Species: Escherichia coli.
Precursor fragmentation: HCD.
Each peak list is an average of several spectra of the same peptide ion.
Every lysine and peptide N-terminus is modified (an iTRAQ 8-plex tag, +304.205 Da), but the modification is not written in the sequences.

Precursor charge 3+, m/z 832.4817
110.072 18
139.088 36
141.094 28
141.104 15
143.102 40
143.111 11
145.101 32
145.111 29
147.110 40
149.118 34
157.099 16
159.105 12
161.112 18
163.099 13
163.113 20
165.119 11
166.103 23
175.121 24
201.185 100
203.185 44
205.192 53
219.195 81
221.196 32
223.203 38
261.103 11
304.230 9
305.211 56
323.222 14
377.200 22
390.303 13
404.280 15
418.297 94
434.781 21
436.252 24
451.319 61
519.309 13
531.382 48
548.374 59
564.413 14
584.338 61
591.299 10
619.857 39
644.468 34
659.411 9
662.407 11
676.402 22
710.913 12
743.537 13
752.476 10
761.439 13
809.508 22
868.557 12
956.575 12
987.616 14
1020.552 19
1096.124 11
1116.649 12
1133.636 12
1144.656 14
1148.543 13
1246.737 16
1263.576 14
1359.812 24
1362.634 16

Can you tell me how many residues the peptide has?
Peptide length = 15 residues.

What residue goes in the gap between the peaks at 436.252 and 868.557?
The gap equals 432.305 and corresponds to lysine (K) with an iTRAQ 8-plex tag, which has a residue mass of 432.300.

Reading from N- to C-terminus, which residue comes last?
K, lysine.

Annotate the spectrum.
305.211 cleaved tag, 434.781 b2++, 436.252 b1, 451.319 y1, 584.338 b5++, 619.857 b6++, 676.402 b7++, 710.913 b8-H2O++, 752.476 y4, 761.439 b9-H2O++, 809.508 y5, 868.557 b2, 956.575 y6, 1144.656 y8

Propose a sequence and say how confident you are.
MKPSDAISTFGSTLK (very high, 99%)

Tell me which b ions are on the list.
b1, b2, b5, b6 and b7.